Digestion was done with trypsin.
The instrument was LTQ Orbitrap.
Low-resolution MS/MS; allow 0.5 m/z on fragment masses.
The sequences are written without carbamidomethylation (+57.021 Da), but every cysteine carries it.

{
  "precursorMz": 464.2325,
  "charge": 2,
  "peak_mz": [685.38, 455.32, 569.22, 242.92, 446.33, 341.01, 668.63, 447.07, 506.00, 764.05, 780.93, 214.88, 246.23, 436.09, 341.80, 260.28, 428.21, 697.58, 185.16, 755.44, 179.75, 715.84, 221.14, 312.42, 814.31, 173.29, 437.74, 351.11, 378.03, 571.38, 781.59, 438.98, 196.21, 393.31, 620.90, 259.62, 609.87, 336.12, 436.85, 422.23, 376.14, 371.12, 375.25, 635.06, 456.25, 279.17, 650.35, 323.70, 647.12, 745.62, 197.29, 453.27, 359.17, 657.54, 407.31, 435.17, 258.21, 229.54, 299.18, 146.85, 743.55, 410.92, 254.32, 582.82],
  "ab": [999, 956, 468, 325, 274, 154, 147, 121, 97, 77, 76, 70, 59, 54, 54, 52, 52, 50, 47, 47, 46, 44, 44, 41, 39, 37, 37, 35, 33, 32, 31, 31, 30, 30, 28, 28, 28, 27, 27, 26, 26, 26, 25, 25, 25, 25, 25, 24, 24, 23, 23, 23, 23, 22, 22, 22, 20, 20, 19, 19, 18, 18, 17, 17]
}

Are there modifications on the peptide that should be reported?
No reportable modification.

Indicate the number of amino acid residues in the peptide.
It has 8 residues.

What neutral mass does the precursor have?
Subtract 1.00728 from the m/z and multiply the result by 2: 926.450 Da.

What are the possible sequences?
DGSVFFQK (95%)

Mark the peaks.
* 341.01 = b4-H2O
* 359.17 = b4
* 422.23 = y3
* 455.32 = precursor-H2O^2
* 506.00 = b5
* 569.22 = y4
* 668.63 = y5
* 755.44 = y6

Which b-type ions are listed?
b4 and b5.

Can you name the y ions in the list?
y3, y4, y5 and y6.

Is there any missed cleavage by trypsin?
There are none.

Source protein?
26S proteasome regulatory particle non-ATPase subunit12 (Os07g0435100, B9FWY1), residues 230 to 237.